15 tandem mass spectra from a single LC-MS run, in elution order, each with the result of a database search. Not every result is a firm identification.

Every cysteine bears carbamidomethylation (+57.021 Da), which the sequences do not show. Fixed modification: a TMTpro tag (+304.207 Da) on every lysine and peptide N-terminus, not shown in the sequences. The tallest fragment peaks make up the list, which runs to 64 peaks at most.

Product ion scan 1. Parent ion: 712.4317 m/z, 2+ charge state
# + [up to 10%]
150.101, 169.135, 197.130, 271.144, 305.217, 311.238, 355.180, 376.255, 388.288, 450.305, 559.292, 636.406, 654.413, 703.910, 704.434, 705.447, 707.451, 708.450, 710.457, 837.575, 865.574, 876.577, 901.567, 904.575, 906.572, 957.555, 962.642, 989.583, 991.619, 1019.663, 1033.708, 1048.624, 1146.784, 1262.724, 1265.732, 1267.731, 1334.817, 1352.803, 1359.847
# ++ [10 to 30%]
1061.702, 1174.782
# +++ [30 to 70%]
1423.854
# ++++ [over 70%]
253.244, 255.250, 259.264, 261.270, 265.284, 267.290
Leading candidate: AGKPVICA
Conf.: 80%
Fragment assignments:
559.292  y5
1048.624  y7
376.255  b1
865.574  b3
962.642  b4
1061.702  b5
1174.782  b6
1334.817  b7
837.575  a3
1033.708  a5
1146.784  a6
703.910  p-NH3^2
305.217  whole tag

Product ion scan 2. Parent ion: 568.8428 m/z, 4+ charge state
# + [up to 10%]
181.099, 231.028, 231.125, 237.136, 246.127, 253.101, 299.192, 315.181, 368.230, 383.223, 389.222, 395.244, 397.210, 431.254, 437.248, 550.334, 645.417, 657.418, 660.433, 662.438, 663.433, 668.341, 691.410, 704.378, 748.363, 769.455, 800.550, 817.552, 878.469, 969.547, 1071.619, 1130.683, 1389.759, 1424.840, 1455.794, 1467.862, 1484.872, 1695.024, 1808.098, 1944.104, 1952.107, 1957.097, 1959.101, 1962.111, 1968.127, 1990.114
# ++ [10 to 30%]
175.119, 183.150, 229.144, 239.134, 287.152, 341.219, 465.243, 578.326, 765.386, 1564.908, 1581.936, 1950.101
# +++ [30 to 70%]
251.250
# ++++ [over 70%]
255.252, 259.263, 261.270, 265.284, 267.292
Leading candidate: CILPPTRPTDKPLR
Conf.: 99%
Fragment assignments:
175.119  y1
817.552  y4
1130.683  y7
1484.872  y10
1581.936  y11
1695.024  y12
1808.098  y13
465.243  b1
578.326  b2
691.410  b3
1455.794  b10
368.230  y3-NH3
1467.862  y10-NH3
1564.908  y11-NH3
1968.127  b12-NH3
437.248  a1
550.334  a2

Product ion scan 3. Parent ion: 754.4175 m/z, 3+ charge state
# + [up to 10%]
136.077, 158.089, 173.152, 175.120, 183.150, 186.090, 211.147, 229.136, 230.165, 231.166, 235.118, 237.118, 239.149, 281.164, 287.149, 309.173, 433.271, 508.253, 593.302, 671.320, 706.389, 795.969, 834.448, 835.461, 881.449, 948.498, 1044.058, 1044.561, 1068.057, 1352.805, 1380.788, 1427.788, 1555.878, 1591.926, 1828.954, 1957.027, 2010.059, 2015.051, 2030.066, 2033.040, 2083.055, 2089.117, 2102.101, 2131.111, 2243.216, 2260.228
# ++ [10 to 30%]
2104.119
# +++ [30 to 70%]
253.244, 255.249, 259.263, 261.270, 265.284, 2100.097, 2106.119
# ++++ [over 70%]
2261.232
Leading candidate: QCIQNKPLYFADR
Conf.: 90%
Fragment assignments:
175.120  y1
508.253  y4
671.320  y5
881.449  y7
1427.788  y9
1555.878  y10
1828.954  y12
433.271  b1
593.302  b2
706.389  b3
834.448  b4
948.498  b5
1380.788  b6
795.969  b8^2
1044.058  b12^2
1352.805  a6
2261.232  p
136.077  Y immonium
1044.561  b12^2 M+1

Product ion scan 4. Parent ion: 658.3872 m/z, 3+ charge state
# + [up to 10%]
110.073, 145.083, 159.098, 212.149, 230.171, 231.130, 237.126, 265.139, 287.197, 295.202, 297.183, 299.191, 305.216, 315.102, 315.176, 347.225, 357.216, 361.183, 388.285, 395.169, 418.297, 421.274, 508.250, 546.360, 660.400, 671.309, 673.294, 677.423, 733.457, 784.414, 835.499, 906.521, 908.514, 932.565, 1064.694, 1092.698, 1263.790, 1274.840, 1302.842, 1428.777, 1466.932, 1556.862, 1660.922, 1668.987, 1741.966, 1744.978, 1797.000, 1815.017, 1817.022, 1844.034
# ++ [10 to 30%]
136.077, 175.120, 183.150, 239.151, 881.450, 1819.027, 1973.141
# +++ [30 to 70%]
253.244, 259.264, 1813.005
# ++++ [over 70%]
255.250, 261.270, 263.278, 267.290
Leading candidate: IQNKPLYFADR
Conf.: 90%
Fragment assignments:
175.120  y1
361.183  y3
508.250  y4
671.309  y5
784.414  y6
881.450  y7
418.297  b1
546.360  b2
660.400  b3
1092.698  b4
1302.842  b6
733.457  b7^2
1274.840  a6
1973.141  p
136.077  Y immonium
305.216  whole tag

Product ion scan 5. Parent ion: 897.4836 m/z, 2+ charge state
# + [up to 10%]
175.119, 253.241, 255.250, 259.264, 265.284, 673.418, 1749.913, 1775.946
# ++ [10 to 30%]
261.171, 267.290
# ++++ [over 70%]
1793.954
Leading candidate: PALSPTMTMGTVQR
Conf.: 60%
Fragment assignments:
175.119  y1
673.418  b4
1793.954  p

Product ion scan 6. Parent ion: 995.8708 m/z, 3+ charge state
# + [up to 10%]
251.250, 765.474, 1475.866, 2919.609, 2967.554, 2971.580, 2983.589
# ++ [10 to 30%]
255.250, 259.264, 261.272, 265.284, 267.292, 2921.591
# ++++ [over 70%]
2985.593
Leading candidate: APM(+15.99)FVMGVNQDKYDNSLK
Conf.: 30%
Not ruled out: APMFVM(+15.99)GVNQDKYDNSLK (30%)
Fragment assignments (best match):
765.474  y4
1475.866  y7
2985.593  p

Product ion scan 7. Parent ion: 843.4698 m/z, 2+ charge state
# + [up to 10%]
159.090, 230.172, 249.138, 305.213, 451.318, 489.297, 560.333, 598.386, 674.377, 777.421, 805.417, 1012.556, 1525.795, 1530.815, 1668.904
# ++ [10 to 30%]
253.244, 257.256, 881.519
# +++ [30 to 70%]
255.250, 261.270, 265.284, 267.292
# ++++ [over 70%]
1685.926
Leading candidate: PSANMPWFK
Conf.: 90%
Fragment assignments:
451.318  y1
598.386  y2
881.519  y4
1012.556  y5
489.297  b2
560.333  b3
674.377  b4
805.417  b5
777.421  a5
1685.926  p
159.090  W immonium
305.213  whole tag

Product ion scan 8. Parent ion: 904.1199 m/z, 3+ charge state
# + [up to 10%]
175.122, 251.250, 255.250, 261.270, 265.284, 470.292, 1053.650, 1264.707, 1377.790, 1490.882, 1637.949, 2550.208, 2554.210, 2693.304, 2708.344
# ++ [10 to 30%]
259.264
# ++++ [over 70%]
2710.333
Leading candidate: SKDNPNLLFNMCGFECR
Conf.: 90%
Fragment assignments:
175.122  y1
470.292  b3^2
1264.707  b6
1377.790  b7
1490.882  b8
1637.949  b9
2710.333  p

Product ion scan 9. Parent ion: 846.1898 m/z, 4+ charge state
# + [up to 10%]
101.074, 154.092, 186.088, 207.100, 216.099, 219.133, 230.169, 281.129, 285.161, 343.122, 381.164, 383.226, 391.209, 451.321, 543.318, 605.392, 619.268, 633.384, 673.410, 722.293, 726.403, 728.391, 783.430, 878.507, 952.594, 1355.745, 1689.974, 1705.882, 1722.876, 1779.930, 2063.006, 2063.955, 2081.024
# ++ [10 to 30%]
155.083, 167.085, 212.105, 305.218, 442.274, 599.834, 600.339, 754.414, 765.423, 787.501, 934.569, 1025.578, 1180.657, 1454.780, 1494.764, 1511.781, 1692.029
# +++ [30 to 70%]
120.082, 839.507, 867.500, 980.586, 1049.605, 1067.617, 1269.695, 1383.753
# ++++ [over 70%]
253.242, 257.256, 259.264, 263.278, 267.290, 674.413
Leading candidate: HTGPGILSMANAGPNTNGSQFFICT(-18.01)AK
Conf.: 85%
Fragment assignments:
451.321  y1
605.392  y3
765.423  y4
878.507  y5
1025.578  y6
442.274  b1
543.318  b2
600.339  b3
754.414  b5
867.500  b6
980.586  b7
1067.617  b8
599.834  b9^2
1269.695  b10
1383.753  b11
1454.780  b12
1511.781  b13
1722.876  b15
1049.605  b8-H2O
1180.657  b9-H2O
1494.764  b13-NH3
1705.882  b15-NH3
839.507  a6
952.594  a7
1355.745  a11
212.105  int GPG
120.082  F immonium

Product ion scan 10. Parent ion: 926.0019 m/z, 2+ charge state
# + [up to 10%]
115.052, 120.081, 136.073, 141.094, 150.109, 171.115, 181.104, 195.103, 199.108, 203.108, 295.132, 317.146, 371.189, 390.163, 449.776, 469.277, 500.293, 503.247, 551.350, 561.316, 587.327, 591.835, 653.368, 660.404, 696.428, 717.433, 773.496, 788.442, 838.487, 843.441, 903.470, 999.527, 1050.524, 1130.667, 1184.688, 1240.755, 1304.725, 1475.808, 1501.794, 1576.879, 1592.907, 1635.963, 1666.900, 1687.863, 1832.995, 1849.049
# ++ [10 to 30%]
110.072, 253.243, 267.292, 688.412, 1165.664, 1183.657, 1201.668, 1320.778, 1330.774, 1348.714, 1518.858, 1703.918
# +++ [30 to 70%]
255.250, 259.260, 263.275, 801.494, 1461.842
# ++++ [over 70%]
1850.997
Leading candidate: VFHLPTTTFIGGQE
Conf.: 99%
Fragment assignments:
390.163  y4
503.247  y5
1050.524  y10
551.350  b2
688.412  b3
801.494  b4
1201.668  b8
1461.842  b10
1518.858  b11
788.442  b12^2
1703.918  b13
1183.657  b8-H2O
660.404  a3
773.496  a4
1850.997  p
110.072  H immonium
120.081  F immonium

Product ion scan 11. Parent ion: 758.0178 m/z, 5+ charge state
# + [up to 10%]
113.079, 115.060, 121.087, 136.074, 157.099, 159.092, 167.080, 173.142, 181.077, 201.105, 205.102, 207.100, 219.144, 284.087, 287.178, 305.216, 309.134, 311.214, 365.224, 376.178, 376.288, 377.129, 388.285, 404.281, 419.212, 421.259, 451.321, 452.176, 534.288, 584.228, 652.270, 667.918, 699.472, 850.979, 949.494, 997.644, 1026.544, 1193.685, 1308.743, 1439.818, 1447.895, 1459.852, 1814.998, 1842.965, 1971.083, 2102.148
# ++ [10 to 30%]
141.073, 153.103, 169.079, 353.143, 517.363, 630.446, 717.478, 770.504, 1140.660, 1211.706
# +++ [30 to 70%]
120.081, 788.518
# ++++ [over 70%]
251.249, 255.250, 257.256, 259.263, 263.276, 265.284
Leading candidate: no peptide assigned

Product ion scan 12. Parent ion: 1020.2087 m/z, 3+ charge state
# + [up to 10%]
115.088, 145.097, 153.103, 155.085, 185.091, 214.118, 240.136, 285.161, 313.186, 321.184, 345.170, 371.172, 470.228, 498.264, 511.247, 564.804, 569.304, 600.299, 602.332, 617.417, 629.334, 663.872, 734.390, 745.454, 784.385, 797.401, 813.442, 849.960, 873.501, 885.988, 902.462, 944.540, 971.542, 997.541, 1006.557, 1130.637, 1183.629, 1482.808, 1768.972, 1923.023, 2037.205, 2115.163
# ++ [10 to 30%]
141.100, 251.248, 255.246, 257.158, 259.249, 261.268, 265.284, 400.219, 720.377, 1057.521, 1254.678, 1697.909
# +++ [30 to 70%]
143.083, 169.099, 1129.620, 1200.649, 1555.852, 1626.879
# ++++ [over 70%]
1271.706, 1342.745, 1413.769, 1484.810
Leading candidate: LAQQQANAAAAAAAAAAATATTTAATTPAAAA
Conf.: 90%
Fragment assignments:
400.219  y5
745.454  b4
873.501  b5
944.540  b6
1129.620  b8
1200.649  b9
1271.706  b10
1342.745  b11
1413.769  b12
1484.810  b13
1555.852  b14
1626.879  b15
1697.909  b16
1768.972  b17
214.118  y3-H2O
1183.629  b9-NH3
1254.678  b10-NH3
1923.023  b19-H2O

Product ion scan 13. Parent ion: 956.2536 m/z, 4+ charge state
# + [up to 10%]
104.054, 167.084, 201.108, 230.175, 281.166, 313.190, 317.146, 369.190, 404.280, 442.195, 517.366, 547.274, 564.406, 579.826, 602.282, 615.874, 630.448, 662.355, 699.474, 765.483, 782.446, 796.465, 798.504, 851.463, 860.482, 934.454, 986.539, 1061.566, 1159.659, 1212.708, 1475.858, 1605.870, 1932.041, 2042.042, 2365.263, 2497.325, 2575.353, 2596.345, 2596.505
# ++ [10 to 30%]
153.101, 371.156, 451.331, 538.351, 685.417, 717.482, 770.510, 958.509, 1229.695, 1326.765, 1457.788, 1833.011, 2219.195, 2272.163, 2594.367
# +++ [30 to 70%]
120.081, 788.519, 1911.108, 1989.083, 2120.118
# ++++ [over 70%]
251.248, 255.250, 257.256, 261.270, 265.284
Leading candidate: unassigned

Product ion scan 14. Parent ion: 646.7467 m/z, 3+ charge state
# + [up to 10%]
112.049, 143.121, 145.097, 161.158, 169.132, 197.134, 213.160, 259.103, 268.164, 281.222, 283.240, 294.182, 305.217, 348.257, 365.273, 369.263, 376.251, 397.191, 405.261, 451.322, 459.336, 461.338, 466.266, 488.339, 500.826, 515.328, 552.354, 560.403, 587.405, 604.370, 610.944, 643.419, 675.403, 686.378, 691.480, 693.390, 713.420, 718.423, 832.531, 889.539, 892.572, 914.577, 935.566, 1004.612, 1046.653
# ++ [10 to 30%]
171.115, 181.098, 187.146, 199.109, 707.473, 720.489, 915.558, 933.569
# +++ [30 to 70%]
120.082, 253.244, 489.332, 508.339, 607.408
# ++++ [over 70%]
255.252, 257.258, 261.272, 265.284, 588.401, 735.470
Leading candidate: ALVFPTIATIVGK
Conf.: 99%
Fragment assignments:
451.322  y1
508.339  y2
607.408  y3
720.489  y4
892.572  y6
376.251  b1
489.332  b2
588.401  b3
735.470  b4
832.531  b5
933.569  b6
1046.653  b7
915.558  b6-H2O
348.257  a1
461.338  a2
560.403  a3
707.473  a4
181.098  int PT-H2O
199.109  int PT
213.160  int LV
120.082  F immonium

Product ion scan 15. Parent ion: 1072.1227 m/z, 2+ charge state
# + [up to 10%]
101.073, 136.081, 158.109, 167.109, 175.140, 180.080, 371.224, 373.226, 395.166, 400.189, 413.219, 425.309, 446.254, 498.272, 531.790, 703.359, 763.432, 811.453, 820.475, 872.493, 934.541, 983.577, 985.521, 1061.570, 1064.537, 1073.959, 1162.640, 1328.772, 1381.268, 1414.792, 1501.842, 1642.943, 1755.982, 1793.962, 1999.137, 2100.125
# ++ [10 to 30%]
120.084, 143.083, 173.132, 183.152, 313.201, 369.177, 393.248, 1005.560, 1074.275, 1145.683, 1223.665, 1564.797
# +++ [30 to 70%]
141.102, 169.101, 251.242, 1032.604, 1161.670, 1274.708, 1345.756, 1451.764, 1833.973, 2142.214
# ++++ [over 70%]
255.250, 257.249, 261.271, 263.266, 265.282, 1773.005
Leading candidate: EATTLANGVLASLNLPAAI
Conf.: 30%
Fragment assignments:
371.224  y4
820.475  b5
1005.560  b7
1274.708  b10
1345.756  b11
1773.005  b15
1414.792  b12-H2O
1755.982  b15-NH3

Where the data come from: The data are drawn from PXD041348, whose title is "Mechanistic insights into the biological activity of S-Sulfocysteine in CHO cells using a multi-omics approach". Material from Cricetulus griseus was analysed. Sample details: run type: fraction series; strain: CHO-K1 GS; material: cells; extract: tryptic peptides, high pH reversed-phase fraction; fraction: fraction 4. The protease here was trypsin. Tandem mass spectra were obtained on timsTOF Pro.